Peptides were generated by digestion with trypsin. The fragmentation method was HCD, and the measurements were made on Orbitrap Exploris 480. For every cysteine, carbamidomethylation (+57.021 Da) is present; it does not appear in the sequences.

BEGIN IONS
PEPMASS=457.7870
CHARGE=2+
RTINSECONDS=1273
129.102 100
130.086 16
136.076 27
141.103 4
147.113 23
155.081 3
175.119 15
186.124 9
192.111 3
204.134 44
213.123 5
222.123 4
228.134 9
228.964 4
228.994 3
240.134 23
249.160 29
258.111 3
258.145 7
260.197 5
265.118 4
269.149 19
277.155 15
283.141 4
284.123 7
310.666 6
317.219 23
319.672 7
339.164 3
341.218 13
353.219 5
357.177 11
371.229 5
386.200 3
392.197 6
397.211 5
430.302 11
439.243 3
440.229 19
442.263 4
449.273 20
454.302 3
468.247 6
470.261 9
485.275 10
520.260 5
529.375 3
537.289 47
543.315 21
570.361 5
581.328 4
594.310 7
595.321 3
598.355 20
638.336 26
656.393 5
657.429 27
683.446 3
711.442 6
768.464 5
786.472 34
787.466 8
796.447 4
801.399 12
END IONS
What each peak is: 147.11 y1, 204.13 y2, 317.22 y3, 430.30 y4, 529.38 y5, 657.43 y7, 786.47 y8, 258.15 b2, 386.20 b4, 485.28 b5, 598.36 b6, 711.44 b7, 768.46 b8, 129.10 y1-H2O, 130.09 y1-NH3, 186.12 y2-H2O, 240.13 b2-H2O, 468.25 b5-NH3, 581.33 b6-NH3, 570.36 a6, 683.45 a7, 449.27 p-NH3 2+, 228.13 internal GAV, 258.11 internal EGA, 341.22 internal GAVI, 357.18 internal EGAV
Putative peptide: KEGAVIIGK (high, 99%)
Formula: C41H75N11O12
Calculated monoisotopic mass: 913.5597 Da
Precursor mass error: -0.2 ppm
Cleavages seen: 7 of 8
Observed mass: 913.559 Da
Residues the ladder does not order: G3-A4